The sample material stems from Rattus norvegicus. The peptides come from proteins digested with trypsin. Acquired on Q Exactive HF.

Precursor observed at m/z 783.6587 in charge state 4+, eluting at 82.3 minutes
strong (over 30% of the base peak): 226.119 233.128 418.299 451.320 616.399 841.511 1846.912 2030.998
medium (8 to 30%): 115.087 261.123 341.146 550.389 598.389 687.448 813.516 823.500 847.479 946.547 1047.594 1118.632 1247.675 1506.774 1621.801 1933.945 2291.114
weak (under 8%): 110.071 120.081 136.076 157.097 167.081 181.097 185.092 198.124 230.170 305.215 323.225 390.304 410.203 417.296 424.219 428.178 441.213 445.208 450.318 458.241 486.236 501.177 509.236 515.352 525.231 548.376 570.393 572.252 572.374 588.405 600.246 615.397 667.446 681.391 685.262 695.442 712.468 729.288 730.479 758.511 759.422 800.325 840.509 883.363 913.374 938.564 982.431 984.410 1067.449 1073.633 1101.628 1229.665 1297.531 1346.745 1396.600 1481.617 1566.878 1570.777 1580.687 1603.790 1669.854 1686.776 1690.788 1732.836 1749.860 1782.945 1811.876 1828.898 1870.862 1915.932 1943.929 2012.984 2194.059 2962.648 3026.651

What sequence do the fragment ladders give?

Neutral precursor mass: 3130.606 Da, from m/z 783.6587 at charge 4+.

Series: y; read from: C-terminus; start: water plus a proton (19.018):
y1 451.320: +432.302 = K(+304.21)
y2 550.389: +99.069 = V
y3 687.448: +137.059 = H
y4 847.479: +160.031 = C(+57.02)
y5 946.547: +99.068 = V
y6 1047.594: +101.047 = T
y7 1118.632: +71.038 = A
y8 1247.675: +129.043 = E
y9 1346.745: +99.070 = V
y10 1506.774: +160.029 = C(+57.02)
y11 1621.801: +115.027 = D
y12 1749.860: +128.059 = Q
y13 1846.912: +97.052 = P
y14 1933.945: +87.033 = S
y15 2030.998: +97.053 = P
y16 2194.059: +163.061 = Y
y17 2291.114: +97.055 = P
Delta (MH+ - last y): 840.50 = a gap (residues unknown)

b ladder (N-terminus first), start = proton (1.007):
b1 418.299: +417.292 = L/I with the terminal +304.21
b2 515.352: +97.053 = P
b3 616.399: +101.047 = T
b5 841.511: +225.112 = a gap that may be P + Q (this step gives no order)
b6 938.564: +97.053 = P
b7 1101.628: +163.064 = Y

Combined: (tmtpro)-LPT(225.112 Da)PYPSPQDC(cam)VEATVC(cam)HVK(tmtpro). These steps give only the mass of each gap. Each L may be isoleucine.

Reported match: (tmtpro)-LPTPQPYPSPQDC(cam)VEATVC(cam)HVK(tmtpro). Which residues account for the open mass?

PQ weighs 225.111, for the gap of 225.112.
Its calculated mass is 3130.608 Da, and the precursor gives 3130.606.

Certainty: 99%
Ions assigned:
Imm-H: 110.071
Imm-Y: 136.076
internal PS-CO: 157.097
internal PS-H2O: 167.081
internal PS: 185.092
internal PQ-CO: 198.124
internal PQ: 226.119
internal PY-CO: 233.128
internal PY: 261.123
cleaved tag: 305.215
internal PQD: 341.146
a1: 390.304
internal PSPQ: 410.203
b1: 418.299
internal PTPQ: 424.219
internal SPQD: 428.178
internal PYPS: 445.208
y1: 451.320
internal PQPY: 486.236
internal PQDC(cam): 501.177
b2: 515.352
internal PSPQD: 525.231
y2: 550.389
a3: 588.405
b3-H2O: 598.389
internal PQDC(cam)V: 600.246
b3: 616.399
internal PSPQDC(cam): 685.262
y3: 687.448
b4-H2O: 695.442
internal PQDC(cam)VE: 729.288
a5: 813.516
b5-H2O: 823.500
b5: 841.511
y4: 847.479
b6: 938.564
y5: 946.547
y6: 1047.594
a7: 1073.633
b7: 1101.628
y7: 1118.632
y8-H2O: 1229.665
y8: 1247.675
y9: 1346.745
y10: 1506.774
y11-H2O: 1603.790
y11: 1621.801
y12-NH3: 1732.836
y12: 1749.860
y13-H2O: 1828.898
y13: 1846.912
y14-H2O: 1915.932
y14: 1933.945
y15-H2O: 2012.984
y15: 2030.998
y16: 2194.059
y17: 2291.114